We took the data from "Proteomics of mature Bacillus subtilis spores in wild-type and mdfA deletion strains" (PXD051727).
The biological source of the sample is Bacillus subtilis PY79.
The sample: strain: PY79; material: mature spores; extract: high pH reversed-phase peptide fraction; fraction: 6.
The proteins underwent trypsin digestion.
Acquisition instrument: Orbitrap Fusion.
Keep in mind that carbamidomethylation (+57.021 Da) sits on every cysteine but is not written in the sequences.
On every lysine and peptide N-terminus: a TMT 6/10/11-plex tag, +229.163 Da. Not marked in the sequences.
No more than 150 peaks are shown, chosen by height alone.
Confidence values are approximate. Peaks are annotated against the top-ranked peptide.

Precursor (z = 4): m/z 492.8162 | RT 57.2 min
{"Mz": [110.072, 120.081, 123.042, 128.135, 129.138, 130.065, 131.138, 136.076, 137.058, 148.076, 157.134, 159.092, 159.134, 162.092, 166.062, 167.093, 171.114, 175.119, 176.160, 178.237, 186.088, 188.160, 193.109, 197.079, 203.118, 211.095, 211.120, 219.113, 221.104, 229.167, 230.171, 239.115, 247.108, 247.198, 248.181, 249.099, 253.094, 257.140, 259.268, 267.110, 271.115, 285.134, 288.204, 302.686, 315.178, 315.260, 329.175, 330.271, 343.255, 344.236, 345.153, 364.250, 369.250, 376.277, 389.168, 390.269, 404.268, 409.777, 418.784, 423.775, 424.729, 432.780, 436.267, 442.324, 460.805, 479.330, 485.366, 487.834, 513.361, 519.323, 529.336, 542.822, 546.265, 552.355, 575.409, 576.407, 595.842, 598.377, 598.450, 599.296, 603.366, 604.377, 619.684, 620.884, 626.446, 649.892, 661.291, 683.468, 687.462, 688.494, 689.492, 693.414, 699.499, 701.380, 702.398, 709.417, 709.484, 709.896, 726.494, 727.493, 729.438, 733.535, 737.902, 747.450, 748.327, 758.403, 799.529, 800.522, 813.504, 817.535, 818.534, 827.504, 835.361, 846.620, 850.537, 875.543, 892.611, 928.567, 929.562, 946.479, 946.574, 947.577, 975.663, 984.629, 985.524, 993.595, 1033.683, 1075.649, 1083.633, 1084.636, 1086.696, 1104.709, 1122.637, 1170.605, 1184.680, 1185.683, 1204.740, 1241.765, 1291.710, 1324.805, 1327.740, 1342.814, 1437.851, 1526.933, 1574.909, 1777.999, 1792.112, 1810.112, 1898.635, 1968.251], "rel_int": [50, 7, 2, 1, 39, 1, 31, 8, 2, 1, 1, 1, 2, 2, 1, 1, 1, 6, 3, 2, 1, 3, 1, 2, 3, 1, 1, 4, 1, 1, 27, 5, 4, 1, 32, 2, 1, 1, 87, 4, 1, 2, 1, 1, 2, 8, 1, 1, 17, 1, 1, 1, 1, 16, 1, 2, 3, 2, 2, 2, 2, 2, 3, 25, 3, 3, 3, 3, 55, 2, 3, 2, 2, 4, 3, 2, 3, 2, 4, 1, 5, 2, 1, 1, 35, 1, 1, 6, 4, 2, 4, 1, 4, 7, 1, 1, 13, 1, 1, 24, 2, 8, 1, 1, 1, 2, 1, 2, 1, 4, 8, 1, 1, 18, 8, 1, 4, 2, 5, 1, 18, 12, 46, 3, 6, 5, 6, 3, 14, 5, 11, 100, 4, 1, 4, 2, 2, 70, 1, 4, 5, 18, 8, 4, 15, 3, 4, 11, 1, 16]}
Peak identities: y1 (376.28), y2 (733.54), y3 (846.62), y4 (975.66), y5 (1104.71), y6 (1241.77), y7 (1342.81), y9 (1526.93), y10^2+ (813.50), b1 (343.26), b2 (442.32), b3 (513.36), b4 (626.45), b5 (727.49), b6^2+ (432.78), b7 (993.60), b8 (1122.64), y4-H2O^2+ (479.33), y5-H2O (1086.70), y7-H2O (1324.81), b5-H2O (709.48), b6-H2O^2+ (423.78), a1 (315.26), a3 (485.37), a4 (598.45), a5 (699.50), parent^2+ (984.63), parent (1968.25), internal VA (171.11), internal TH-CO (211.12), internal TH-H2O (221.10), internal TH (239.12), internal HE-H2O (249.10), internal HE (267.11), internal EELK (729.44), Imm-H (110.07), tag ion (230.17), reporter ion (128.14), reporter ion (129.14), reporter ion (131.14)
What it could be:
1. IVALTHEELKK, probability 0.99
Formula: C82[13C]12H161N18[15N]3O23; Monoisotopic mass: 1967.2388 Da; Precursor error: -1.6 ppm; Intensity explained: 61%; Bonds covered: 10 of 10; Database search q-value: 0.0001; From protein: Methionine aminopeptidase 1 (map, P19994); Location: 19-29; Neutral mass: 1967.236 Da; Order taken from the database: none